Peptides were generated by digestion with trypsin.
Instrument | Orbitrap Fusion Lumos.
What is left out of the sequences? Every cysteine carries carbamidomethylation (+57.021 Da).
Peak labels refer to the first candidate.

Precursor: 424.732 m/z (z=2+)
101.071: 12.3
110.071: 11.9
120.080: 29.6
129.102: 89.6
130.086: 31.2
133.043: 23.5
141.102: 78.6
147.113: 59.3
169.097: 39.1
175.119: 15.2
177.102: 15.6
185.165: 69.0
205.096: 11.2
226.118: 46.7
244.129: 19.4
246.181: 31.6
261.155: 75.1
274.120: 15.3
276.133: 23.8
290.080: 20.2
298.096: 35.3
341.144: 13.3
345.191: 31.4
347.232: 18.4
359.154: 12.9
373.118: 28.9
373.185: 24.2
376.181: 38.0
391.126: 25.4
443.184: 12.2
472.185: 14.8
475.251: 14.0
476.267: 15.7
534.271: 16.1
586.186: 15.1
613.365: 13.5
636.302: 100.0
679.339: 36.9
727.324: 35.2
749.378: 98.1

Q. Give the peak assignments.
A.
147.113	y(1) +K
246.181	y(2) +V
347.232	y(3) +T
476.267	y(4) +E
636.302	y(5) +C
749.378	y(6) +L
373.185	b(3) +VLC
129.102	y(1)-H2O
130.086	y(1)-NH3
185.165	a(2)
345.191	a(3)
373.118	internal CET-H2O
391.126	internal CET
133.043	Imm-C(cam)

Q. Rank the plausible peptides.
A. VLCETVK
Conf.: 0.99

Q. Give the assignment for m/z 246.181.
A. At m/z 246.181 the ion is y(2), which denotes the last 2 residues (VK), charge 1+.

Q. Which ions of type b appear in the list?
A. b3.